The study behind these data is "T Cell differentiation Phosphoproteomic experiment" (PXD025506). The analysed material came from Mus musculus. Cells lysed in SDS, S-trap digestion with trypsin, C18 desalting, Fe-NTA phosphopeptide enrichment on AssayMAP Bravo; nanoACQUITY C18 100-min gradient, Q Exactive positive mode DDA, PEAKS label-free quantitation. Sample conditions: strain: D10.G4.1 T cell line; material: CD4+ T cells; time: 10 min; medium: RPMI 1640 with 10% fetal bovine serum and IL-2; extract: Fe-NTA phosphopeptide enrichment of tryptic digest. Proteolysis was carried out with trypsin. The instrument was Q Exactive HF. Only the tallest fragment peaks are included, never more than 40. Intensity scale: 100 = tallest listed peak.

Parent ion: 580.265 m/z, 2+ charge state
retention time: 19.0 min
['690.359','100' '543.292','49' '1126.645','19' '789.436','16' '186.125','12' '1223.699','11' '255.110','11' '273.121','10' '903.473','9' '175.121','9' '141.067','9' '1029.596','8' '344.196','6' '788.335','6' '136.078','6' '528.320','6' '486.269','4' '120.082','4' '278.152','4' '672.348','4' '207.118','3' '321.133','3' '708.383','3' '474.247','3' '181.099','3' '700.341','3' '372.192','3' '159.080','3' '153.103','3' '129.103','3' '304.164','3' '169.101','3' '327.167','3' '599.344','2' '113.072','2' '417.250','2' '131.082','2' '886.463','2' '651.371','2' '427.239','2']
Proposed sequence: GTNVFGS(ph)LER
ID confidence: almost certain
Modified residues: phosphorylation on S7
Formula: C46H75N14O19P
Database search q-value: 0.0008
From protein: Maternal embryonic leucine zipper kinase (Melk, Q61846)
Order not shown by the fragments: G1-T2, F5-S7
Identified fragments:
mz,ion
120.08,F immonium
131.08,a2
141.07,b2-18
159.08,b2
175.12,y1
255.11,b3-18
273.12,b3
304.16,y2
344.20,a4
372.19,b4
417.25,y3
486.27,y4-98
543.29,y5-98
690.36,y6-98
788.34,y6
789.44,y7-98
903.47,y8-98